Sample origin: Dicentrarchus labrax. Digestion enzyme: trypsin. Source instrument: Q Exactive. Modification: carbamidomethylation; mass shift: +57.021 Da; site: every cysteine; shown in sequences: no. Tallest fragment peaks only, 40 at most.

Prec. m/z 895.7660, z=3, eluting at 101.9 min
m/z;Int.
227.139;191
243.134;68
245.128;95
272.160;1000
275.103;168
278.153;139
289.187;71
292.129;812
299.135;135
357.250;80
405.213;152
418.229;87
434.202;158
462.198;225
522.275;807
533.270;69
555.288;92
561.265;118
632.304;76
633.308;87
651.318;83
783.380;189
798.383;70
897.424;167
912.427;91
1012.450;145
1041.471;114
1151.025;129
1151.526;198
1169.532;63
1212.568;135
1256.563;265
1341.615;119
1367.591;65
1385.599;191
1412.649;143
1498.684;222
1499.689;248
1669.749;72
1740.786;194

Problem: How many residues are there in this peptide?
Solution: Number of residues: 25.

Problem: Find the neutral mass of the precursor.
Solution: 2684.276 Da. Working: subtract the proton mass 1.00728 from the m/z, then multiply by 3.

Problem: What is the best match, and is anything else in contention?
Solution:
#1 TGLIPSNYVAEQAESIDNPMHEAAK (confident)

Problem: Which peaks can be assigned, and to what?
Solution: {"b3": 272.160, "int PSNY": 462.198, "y21++ isotope": 1151.526, "y16": 1740.786, "y7": 783.380, "y8": 897.424, "y9": 1012.450, "y13": 1412.649, "int PSN": 299.135, "y11": 1212.568, "y21++": 1151.025, "y12": 1341.615, "int PSNYV": 561.265, "y5": 555.288, "y4": 418.229, "int PSNYVA": 632.304, "y15": 1669.749, "y3": 289.187}
Likely also present: YQLESQENFEPFMK [z=2] - y2 278.153, b2 292.129, b3 405.213, y4 522.275, y5 651.318, y6 798.383, y7 912.427, y8 1041.471, y9 1169.532, y10 1256.563, y11 1385.599, y12 1498.684